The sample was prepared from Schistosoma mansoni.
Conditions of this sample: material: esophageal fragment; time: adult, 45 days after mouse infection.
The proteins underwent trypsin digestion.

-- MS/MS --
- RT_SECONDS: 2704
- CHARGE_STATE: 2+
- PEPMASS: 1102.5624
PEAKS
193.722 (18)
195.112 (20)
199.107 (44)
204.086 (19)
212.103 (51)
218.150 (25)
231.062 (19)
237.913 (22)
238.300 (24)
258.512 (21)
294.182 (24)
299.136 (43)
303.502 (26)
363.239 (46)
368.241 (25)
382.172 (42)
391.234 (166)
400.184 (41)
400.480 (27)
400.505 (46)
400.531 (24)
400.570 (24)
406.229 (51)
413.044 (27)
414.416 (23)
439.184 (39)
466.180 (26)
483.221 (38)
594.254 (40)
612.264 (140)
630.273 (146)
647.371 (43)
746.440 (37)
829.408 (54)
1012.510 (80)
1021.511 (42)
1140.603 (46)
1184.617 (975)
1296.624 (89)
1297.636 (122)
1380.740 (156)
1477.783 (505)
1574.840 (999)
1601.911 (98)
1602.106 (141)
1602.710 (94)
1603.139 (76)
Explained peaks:
218.150  y2 +AK
406.229  y4 +TS
647.371  y6 +QI
746.440  y7 +V
1184.617  y11
1380.740  y13 +PV
1477.783  y14 +P
1574.840  y15 +P
199.107  b2 +TP
400.184  b4 +NS
630.273  b6 +TE
382.172  b4-H2O
483.221  b5-H2O
612.264  b6-H2O
195.112  internal PP
212.103  internal PN
294.182  internal PPV
299.136  internal PNS
391.234  internal PPPV
439.184  internal PPED
Leading candidate: TPNSTEPPPVPPEDVQITSAK - 0.99
PTMs: none
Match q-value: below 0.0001
Residues the ladder does not order: T1-P2, N3-S4, T5-E6, P9-V10, P11-D14, Q16-I17, T18-S19, A20-K21